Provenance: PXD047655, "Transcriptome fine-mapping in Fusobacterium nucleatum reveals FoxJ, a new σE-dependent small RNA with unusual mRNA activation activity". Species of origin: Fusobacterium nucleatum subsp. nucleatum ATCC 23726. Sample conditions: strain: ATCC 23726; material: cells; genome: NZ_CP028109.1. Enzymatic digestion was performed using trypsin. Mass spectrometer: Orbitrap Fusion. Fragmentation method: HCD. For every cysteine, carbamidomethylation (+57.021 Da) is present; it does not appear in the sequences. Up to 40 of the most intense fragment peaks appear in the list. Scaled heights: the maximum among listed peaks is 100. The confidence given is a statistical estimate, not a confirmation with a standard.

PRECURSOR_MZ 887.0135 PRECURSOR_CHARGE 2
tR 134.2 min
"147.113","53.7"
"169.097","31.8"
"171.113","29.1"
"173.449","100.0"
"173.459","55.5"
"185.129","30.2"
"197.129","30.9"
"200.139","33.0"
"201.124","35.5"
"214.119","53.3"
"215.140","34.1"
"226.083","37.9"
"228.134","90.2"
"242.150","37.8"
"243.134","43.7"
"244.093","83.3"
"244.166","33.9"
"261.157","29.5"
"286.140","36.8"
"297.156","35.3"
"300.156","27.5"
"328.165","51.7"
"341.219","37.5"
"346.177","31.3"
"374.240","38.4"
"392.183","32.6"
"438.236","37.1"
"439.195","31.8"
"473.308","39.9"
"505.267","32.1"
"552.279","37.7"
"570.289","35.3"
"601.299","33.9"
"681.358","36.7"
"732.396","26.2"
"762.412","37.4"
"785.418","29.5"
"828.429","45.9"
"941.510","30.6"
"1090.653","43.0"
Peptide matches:
* ENVNLIVEYLINLVK: 90%
Mods: none
Calculated mass: 1772.0084 Da
Share of listed intensity explained: 28%
Bonds covered: 5 of 14
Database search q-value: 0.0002
Source protein: ATPase (HMPREF0397_0454, D5RB69)
Protein positions: 243-257
Observed mass: 1772.012 Da
Assigned peaks: 147.113 y1+ | 226.083 b2-H2O+ | 244.093 b2+ | 341.219 internal NLI | 392.183 internal VEY | 439.195 b4-H2O+ | 473.308 y4+ | 505.267 internal IVEY | 552.279 b5-H2O+ | 570.289 b5+ | 1090.653 y9+